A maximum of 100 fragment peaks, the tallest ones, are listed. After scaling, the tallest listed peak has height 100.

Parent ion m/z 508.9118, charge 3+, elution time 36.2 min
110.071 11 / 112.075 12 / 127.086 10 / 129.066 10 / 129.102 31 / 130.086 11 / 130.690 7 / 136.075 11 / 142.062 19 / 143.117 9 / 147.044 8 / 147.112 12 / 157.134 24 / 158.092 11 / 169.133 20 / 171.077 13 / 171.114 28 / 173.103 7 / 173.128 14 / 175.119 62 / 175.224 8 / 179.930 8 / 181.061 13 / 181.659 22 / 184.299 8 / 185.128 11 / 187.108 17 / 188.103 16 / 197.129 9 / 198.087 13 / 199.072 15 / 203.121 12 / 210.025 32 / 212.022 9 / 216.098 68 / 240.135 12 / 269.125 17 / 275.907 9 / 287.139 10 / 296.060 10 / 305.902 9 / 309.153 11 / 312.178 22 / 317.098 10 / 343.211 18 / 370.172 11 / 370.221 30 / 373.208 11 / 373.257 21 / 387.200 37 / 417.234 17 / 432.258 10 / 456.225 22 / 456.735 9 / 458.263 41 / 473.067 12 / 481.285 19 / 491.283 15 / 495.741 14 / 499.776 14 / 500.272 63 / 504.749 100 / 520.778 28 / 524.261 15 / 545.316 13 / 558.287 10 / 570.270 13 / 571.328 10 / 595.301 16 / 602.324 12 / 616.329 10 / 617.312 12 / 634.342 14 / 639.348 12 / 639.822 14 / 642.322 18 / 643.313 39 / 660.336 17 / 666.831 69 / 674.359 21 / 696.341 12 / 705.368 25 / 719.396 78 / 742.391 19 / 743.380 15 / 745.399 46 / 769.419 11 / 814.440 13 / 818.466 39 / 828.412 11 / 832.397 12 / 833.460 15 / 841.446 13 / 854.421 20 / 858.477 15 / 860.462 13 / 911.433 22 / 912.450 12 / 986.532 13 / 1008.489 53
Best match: NTAVMPGGTTAHPDR, probability 99%
PTMs: none
Precursor error: -1.0 ppm
Share of listed intensity explained: 28%
Cleavages seen: 11 of 14
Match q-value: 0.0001
From protein: Probable biotin sulfoxide reductase BisC (BDS reductase) (BSO reductase) (bisC, O06817)
Residues: 188-202
Peak identities: 175.119 = y1; 387.200 = y3; 524.261 = y4; 595.301 = y5; 696.341 = y6; 854.421 = y8; 911.433 = y9; 456.225 = y9++; 1008.489 = y10; 504.749 = y10++; 570.270 = y11++; 216.098 = b2; 287.139 = b3; 158.092 = y1-NH3; 370.172 = y3-NH3; 495.741 = y10-H2O++; 198.087 = b2-H2O; 199.072 = b2-NH3; 269.125 = b3-H2O; 188.103 = a2; 110.071 = immonium H

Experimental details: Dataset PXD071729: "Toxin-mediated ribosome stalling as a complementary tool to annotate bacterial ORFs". The sample derives from Mycobacterium tuberculosis H37Rv. The protein sample was treated with trypsin for digestion. Note that the instrument was Orbitrap Eclipse.